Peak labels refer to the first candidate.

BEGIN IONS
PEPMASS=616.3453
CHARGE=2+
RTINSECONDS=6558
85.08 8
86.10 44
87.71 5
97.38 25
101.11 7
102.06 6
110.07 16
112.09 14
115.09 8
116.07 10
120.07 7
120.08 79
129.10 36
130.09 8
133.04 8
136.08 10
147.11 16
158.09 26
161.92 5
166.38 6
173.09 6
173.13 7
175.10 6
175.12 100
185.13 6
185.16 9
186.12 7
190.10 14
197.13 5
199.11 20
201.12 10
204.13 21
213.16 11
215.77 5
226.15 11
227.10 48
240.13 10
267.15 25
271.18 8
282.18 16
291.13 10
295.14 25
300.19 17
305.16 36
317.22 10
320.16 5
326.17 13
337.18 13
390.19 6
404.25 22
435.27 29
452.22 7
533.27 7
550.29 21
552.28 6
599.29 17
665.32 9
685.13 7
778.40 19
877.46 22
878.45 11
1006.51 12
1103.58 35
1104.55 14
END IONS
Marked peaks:
- 175.12: y1
- 435.27: y3
- 550.29: y4
- 665.32: y5
- 778.40: y6
- 877.46: y7
- 1006.51: y8
- 1103.58: y9
- 552.28: y9(2+)
- 226.15: b2
- 158.09: y1-NH3
- 271.18: y2-NH3
- 533.27: y4-NH3
- 337.18: b3-H2O
- 390.19: b7-H2O(2+)
- 101.11: a1
- 185.16: internal VI-CO
- 199.11: internal PE-CO
- 213.16: internal VI
- 227.10: internal PE
- 326.17: internal PEV
- 86.10: imm L/I
- 102.06: imm E
- 112.09: imm R-NH3
- 120.08: imm F
Match: KPEVIDDFLR
Certainty: 99%
Calculated mass: 1230.6608 Da | Backbone bonds with an ion: 8 of 9 | Observed mass: 1230.676 Da | Order not fixed by the main ion series: F8-L9

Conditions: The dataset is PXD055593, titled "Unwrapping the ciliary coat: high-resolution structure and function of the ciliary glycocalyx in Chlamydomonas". The sample originates from Chlamydomonas reinhardtii. Experimental condition: strain: M32; genotype: wild type; material: isolated cilia. Digest: trypsin. Measured on Q Exactive HF (HCD).